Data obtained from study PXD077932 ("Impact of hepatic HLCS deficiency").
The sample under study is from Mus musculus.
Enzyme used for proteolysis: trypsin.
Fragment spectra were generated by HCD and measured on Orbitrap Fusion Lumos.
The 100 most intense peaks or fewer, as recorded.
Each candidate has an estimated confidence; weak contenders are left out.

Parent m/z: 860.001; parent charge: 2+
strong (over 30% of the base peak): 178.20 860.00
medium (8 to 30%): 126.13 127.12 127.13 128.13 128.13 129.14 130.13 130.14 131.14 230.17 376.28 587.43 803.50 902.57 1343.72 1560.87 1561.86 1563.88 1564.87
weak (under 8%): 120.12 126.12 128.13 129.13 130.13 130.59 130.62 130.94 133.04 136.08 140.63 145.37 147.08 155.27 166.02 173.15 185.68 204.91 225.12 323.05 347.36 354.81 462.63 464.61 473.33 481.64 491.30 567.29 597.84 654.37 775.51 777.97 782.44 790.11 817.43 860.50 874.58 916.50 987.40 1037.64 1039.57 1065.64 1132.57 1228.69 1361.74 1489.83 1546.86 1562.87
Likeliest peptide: (tmt)-K(tmt)SEVYYDK(tmt)
Estimated confidence: high
Calculated monoisotopic mass: 1717.9859 Da
Matched intensity: 69%
Bonds covered: 6 of 7
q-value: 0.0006
Peak labels: [(126.12, "tag reporter"), (126.13, "tag reporter"), (127.12, "tag reporter"), (127.13, "tag reporter"), (128.13, "tag reporter"), (128.13, "tag reporter"), (128.13, "tag reporter"), (129.13, "tag reporter"), (129.14, "tag reporter"), (130.13, "tag reporter"), (130.13, "tag reporter"), (130.14, "tag reporter"), (131.14, "tag reporter"), (136.08, "imm Y"), (230.17, "intact tag"), (376.28, "y(1)"), (491.30, "y(2)"), (587.43, "b(1)"), (654.37, "y(3)"), (775.51, "a(3)"), (803.50, "b(3)"), (817.43, "y(4)"), (860.00, "p^2"), (860.50, "p^2+i"), (874.58, "a(4)"), (902.57, "b(4)"), (916.50, "y(5)"), (1037.64, "a(5)"), (1065.64, "b(5)"), (1132.57, "y(7)"), (1228.69, "b(6)"), (1343.72, "b(7)")]